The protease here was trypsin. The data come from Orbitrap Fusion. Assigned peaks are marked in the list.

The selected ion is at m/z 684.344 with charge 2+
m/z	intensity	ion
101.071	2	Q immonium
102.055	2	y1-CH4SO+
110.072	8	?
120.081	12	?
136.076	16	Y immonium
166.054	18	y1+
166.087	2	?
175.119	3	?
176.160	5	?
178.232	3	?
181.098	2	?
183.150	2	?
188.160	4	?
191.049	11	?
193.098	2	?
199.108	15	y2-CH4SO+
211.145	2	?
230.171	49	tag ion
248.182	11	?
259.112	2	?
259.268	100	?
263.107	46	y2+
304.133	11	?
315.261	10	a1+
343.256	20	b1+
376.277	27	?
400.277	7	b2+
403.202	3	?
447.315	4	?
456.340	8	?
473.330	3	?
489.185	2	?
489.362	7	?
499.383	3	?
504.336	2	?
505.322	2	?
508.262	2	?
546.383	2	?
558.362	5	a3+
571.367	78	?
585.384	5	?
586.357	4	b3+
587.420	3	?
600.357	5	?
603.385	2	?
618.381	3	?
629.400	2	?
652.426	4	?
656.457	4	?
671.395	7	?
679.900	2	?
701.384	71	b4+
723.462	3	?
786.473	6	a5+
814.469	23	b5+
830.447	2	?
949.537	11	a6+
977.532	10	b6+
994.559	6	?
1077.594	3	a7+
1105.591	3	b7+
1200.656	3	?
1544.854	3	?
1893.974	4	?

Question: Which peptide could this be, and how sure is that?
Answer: [TMT6plex]-IGWDLYQPM[Oxidation] (confidence 99%)

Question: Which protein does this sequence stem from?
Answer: Shikimate kinase (aroK, P37944), residues 178 to 186.

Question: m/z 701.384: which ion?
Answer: The peak at m/z 701.384 is b4+: the first 4 residues (IGWD), charge 1+.

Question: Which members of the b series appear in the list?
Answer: b1, b2, b3, b4, b5, b6 and b7.